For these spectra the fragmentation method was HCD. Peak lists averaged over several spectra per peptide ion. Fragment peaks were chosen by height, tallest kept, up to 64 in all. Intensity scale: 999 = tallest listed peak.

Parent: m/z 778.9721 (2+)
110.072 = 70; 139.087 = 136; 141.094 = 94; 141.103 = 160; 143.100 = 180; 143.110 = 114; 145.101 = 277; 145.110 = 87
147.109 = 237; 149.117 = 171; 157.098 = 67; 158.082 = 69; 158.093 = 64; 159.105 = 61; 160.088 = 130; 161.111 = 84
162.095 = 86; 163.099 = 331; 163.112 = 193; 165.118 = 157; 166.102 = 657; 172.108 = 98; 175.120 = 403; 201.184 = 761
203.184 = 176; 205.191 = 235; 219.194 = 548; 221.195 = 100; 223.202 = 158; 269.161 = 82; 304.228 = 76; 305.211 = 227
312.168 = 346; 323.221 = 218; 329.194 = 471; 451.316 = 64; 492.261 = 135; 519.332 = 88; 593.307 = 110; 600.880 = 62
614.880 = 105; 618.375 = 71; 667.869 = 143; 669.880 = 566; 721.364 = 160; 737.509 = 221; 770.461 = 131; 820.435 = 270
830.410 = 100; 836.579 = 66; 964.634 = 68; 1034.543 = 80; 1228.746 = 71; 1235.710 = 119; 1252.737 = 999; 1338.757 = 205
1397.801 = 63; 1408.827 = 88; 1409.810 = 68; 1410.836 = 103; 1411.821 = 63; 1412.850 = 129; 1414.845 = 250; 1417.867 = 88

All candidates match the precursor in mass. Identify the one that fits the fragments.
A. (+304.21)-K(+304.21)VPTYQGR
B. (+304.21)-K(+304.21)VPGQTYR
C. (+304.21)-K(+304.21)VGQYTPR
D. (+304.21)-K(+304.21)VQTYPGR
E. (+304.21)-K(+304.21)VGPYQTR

Answer: D
How many b and y ions match? 5 for A, 5 for B, 5 for C, 11 for D and 5 for E.

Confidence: 99%
Ion assignments: 158.093 y1-NH3 | 175.120 y1 | 305.211 intact tag | 312.168 y3-NH3 | 329.194 y3 | 492.261 y4 | 593.307 y5 | 614.880 b5^2+ | 721.364 y6 | 737.509 b1 | 770.461 precursor-NH3^2+ | 820.435 y7 | 836.579 b2 | 964.634 b3 | 1228.746 b5